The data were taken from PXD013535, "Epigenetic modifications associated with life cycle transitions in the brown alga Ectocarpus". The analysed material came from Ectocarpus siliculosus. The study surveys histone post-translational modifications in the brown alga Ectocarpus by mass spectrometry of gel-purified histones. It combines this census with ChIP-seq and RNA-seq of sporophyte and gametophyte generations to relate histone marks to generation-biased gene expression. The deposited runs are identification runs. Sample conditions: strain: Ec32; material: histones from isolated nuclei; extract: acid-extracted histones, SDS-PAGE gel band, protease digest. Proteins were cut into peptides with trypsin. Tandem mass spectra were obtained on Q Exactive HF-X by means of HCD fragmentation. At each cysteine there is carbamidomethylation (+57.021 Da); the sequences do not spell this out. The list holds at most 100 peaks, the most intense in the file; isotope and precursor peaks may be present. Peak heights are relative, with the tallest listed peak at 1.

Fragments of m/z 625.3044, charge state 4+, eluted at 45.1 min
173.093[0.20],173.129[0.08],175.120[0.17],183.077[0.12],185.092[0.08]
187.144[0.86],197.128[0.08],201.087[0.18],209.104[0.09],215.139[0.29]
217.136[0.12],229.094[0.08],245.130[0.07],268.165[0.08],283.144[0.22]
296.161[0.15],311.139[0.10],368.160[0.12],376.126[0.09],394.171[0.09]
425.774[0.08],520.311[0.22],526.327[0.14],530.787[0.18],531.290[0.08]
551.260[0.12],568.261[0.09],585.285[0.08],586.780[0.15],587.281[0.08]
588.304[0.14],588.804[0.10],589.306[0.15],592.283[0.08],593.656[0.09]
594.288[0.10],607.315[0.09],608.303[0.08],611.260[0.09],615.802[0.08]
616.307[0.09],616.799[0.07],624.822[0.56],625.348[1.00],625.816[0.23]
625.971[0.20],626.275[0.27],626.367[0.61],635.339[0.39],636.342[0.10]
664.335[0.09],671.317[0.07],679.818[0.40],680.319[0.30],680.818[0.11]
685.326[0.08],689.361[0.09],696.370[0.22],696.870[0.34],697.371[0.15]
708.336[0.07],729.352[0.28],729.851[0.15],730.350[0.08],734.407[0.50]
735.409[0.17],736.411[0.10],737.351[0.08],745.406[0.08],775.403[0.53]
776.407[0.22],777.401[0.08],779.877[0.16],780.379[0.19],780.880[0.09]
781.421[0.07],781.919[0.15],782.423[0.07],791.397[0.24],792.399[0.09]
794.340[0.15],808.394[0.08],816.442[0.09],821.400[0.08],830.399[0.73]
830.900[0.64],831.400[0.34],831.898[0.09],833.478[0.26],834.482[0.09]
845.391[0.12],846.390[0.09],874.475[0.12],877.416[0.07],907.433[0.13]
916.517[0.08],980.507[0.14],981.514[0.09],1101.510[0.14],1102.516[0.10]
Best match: EALMTTVHAM(+31.99)TATQM(+15.99)VVDGTSKK
Confidence: probable, 85%
Molecular formula: C102H176N28O38S3; Monoisotopic mass: 2497.1862 Da; Share of listed intensity explained: 17%; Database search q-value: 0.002; Protein match: Glyceraldehyde-3-phosphate dehydrogenase (GAP, D7FSU9); Protein's organism: Ectocarpus siliculosus; Precursor neutral mass: 2497.188 Da; Order not fixed by the main ion series: E1-A2, L3-M4, T5-H8, A9-Q14, G19-K23
Interpreted peaks:
173.093 a2
183.077 b2-18
201.087 b2
296.161 b3-18
520.311 y5
635.339 y6
636.342 y6+i
685.326 y19(3+)
734.407 y7
735.409 y7+i
736.411 y7+2i
808.394 y15(2+)
816.442 y8-17
833.478 y8
834.482 y8+i
916.517 y9-64
980.507 y9
981.514 y9+i